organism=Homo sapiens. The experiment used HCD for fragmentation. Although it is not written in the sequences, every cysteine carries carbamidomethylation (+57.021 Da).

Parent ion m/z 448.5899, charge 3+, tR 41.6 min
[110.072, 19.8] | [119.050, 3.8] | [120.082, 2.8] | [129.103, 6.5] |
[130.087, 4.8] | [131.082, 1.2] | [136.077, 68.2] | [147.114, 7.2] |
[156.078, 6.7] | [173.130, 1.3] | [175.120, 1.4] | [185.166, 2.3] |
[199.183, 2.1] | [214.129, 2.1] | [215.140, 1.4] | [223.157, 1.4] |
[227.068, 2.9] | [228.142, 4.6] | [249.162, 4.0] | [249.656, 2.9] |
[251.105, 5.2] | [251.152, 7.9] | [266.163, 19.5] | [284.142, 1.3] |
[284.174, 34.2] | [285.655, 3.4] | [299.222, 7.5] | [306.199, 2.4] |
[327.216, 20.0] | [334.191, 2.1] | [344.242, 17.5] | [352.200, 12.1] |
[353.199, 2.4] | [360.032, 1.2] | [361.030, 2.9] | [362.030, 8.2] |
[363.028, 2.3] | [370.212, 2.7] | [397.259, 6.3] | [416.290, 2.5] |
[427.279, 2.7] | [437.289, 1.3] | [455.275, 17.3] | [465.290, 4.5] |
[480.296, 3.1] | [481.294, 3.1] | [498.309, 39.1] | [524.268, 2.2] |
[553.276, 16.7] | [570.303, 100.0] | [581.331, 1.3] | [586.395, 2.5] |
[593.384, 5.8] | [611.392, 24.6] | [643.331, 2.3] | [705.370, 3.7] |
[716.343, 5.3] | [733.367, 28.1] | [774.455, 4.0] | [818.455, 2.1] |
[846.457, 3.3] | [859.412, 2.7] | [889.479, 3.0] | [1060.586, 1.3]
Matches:
1. RGLQDYLTIHK: confident
Mods: none | Calculated monoisotopic mass: 1342.7357 Da | Mass error: +9.0 ppm | Explained intensity: 84% | Cleavages seen: 9 of 10 | Species: Homo sapiens | Observed mass: 1342.748 Da
Assigned peaks: 147.114 [y1], 284.174 [y2], 397.259 [y3], 498.309 [y4], 249.656 [y4^2], 611.392 [y5], 306.199 [y5^2], 774.455 [y6], 889.479 [y7], 214.129 [b2], 327.216 [b3], 455.275 [b4], 228.142 [b4^2], 570.303 [b5], 285.655 [b5^2], 733.367 [b6], 846.457 [b7], 1060.586 [b9], 129.103 [y1-18], 130.087 [y1-17], 266.163 [y2-18], 480.296 [y4-18], 593.384 [y5-18], 553.276 [b5-17], 716.343 [b6-17], 299.222 [a3], 427.279 [a4], 705.370 [a6], 818.455 [a7], 215.140 [int(LT)], 223.157 [int(IH-28)], 251.152 [int(IH)], 334.191 [int(TIH-18)], 352.200 [int(TIH)], 110.072 [immonium H], 136.077 [immonium Y]